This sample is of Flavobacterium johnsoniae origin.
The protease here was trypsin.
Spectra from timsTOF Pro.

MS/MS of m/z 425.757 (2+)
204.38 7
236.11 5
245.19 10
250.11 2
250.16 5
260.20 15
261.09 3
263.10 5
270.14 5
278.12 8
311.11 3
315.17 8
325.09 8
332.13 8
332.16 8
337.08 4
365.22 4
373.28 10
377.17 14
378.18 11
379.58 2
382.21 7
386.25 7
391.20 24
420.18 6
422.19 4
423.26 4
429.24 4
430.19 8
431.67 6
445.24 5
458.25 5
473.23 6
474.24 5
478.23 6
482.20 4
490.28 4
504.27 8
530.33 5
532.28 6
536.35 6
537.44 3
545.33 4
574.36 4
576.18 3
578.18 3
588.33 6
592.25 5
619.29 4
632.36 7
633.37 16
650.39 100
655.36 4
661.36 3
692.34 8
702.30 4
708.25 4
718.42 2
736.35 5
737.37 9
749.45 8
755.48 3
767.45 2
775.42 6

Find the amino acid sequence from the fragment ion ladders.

The neutral mass calculated from the precursor m/z 425.757 and charge 2+ is 849.499 Da.

y series | from C-terminus | start H2O + H+ (19.018):
y2 260.20: +241.18 = a gap that could be K + L/I
y3 373.28: +113.08 = L/I
y4 536.35: +163.07 = Y
y5 650.39: +114.04 = N
y6 749.45: +99.06 = V
The gap from the last y ion to the whole peptide (MH+) is 101.06, which corresponds to T

b series (read from the N-terminus; start 1.007, a proton):
b 315.17: +314.16 = a gap that could be K + W
b 478.23: +163.06 = Y
From the last b ion to the whole peptide (MH+, less water): 354.27 = a gap of unknown composition

Combined: TVNYL[241.18]. These steps give only the mass of each gap. Each L may be isoleucine.

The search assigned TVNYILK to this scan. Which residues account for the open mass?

- LK: calculated 241.179, observed 241.18
The whole peptide comes to 849.496 Da, against 849.499 measured.

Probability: 98%
Assignments: 260.20 is y2; 373.28 is y3; 536.35 is y4; 650.39 is y5; 749.45 is y6; 315.17 is b3; 478.23 is b4; 633.37 is y5-NH3